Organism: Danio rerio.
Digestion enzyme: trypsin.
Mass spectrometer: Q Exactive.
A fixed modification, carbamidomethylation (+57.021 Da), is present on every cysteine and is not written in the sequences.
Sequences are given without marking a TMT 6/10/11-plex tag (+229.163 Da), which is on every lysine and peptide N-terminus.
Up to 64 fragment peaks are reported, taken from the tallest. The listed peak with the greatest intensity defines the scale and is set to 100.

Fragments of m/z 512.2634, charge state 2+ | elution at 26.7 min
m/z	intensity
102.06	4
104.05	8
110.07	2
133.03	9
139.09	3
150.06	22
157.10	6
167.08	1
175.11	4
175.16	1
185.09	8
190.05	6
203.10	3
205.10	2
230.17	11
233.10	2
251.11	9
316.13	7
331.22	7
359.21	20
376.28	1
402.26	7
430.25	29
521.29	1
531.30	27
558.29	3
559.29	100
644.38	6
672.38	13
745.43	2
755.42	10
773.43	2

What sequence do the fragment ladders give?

For precursor m/z 512.2634 and charge 2+: neutral mass 1022.512 Da.

b-ion ladder, read starting at the N-terminus, from a single proton (1.007):
b1 359.21: +358.20 = E with the terminal +229.16
b2 430.25: +71.04 = A
b3 559.29: +129.04 = E
b4 672.38: +113.09 = L/I
b5 773.43: +101.05 = T
MH+ minus water minus the last b ion: 232.08 = a mass that would fit M + T

Putting the steps together: EAELT(232.08 Da). This is not a full sequence. I and L are not distinguished.

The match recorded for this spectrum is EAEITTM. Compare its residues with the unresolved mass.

232.08: TM, 232.088 by calculation
Its calculated mass is 1022.516 Da, and the precursor gives 1022.512.

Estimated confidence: 0.99
Matched peaks:
m/z 150.06: y1
m/z 251.11: y2
m/z 359.21: b1
m/z 430.25: b2
m/z 559.29: b3
m/z 672.38: b4
m/z 773.43: b5
m/z 233.10: y2-H2O
m/z 755.42: b5-H2O
m/z 331.22: a1
m/z 402.26: a2
m/z 531.30: a3
m/z 644.38: a4
m/z 745.43: a5
m/z 175.11: internal-TT-CO
m/z 185.09: internal-TT-H2O
m/z 203.10: internal-TT
m/z 102.06: E immonium
m/z 104.05: M immonium
m/z 230.17: tag ion